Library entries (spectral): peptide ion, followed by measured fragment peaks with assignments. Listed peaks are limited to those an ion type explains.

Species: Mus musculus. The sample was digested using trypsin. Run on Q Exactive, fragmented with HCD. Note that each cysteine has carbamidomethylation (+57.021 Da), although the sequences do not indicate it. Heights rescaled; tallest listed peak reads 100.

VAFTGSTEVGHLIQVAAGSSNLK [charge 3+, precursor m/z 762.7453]
```text
747.398 (100) = y8
676.360 (84) = y7
171.112 (74) = b2
605.325 (71) = y6
1087.606 (60) = y11
974.521 (54) = y10
846.465 (54) = y9
985.016 (51) = y20 2+
934.496 (51) = y19 2+
221.127 (38) = int FT-CO
1394.770 (37) = y14
1200.688 (34) = y12
249.122 (31) = int FT
260.195 (26) = y2
1058.559 (21) = y21 2+
905.985 (20) = y18 2+
318.180 (20) = b3
548.302 (19) = y5
957.503 (18) = y10-NH3
862.471 (18) = y17 2+
374.243 (15) = y3
461.270 (13) = y4
1337.746 (13) = y13
1493.838 (12) = y15
419.227 (12) = b4
231.112 (11) = int FT-H2O
1094.063 (10) = y22 2+
308.171 (9) = int GHL
```
Confidence in the match: very likely, 90%

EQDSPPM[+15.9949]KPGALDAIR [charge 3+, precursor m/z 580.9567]
```text
812.458 (100) = y8
175.118 (56) = y1
641.350 (53) = y12 2+
240.096 (49) = b2-H2O
609.352 (40) = y12-CH4SO 2+
592.824 (22) = y11 2+
355.123 (17) = b3-H2O
288.202 (16) = y2
359.239 (16) = y3
715.406 (15) = y7
940.553 (14) = y9
560.828 (14) = y11-CH4SO 2+
258.107 (13) = b2
230.112 (8) = a2
226.117 (6) = int PGA
742.378 (6) = y14 2+
```
Confidence in the match: near certain, 99%